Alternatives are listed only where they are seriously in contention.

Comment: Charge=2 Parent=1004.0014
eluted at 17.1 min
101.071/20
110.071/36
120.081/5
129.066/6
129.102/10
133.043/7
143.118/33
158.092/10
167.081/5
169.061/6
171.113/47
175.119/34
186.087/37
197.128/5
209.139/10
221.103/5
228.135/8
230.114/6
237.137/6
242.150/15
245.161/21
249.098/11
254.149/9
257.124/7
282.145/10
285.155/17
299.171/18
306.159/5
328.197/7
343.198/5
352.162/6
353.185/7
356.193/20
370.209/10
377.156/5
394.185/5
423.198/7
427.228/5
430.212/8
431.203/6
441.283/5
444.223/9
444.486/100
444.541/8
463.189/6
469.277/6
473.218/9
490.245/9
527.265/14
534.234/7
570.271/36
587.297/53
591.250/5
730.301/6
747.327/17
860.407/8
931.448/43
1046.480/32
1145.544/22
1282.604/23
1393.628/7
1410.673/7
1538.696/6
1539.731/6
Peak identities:
  175.12 y_1
  306.16 y_2
  490.25 y_4
  587.30 y_5
  747.33 y_6
  860.41 y_7
  931.45 y_8
  1046.48 y_9
  1145.54 y_10
  1282.60 y_11
  1410.67 y_12
  171.11 b_2
  228.14 b_3
  356.19 b_4
  469.28 b_5
  158.09 y_1-NH3
  473.22 y_4-NH3
  570.27 y_5-NH3
  730.30 y_6-NH3
  1393.63 y_12-NH3
  143.12 a_2
  328.20 a_4
  441.28 a_5
  186.09 int GQ
  242.15 int QL
  257.12 int QQ
  282.15 int PPS
  285.16 int VGQ
  299.17 int GQL
  352.16 int HVD
  370.21 int QLQ
  394.19 int QQH
  423.20 int HVDA
  427.23 int GQLQ
  101.07 imm Q
  110.07 imm H
  133.04 imm C(cam)
Top candidate: AVGQLQQHVDAIC(+57.02)PPSMR
Confidence in the match: confident
Runners-up: none in contention
Modifications: carbamidomethylation on C13; Elemental formula: C84H139N27O26S2; Error: +2.8 ppm; Explained intensity: 69%; Backbone bonds with an ion: 15 of 17; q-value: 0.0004; Observed mass: 2005.988 Da; Residues whose order the peaks leave open: A1-V2, P15-S16

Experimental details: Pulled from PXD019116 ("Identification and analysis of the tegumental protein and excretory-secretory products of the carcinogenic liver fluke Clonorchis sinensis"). Species in the dataset: Rattus norvegicus and Clonorchis sinensis. Enzyme: trypsin. MS used: LTQ Orbitrap Elite.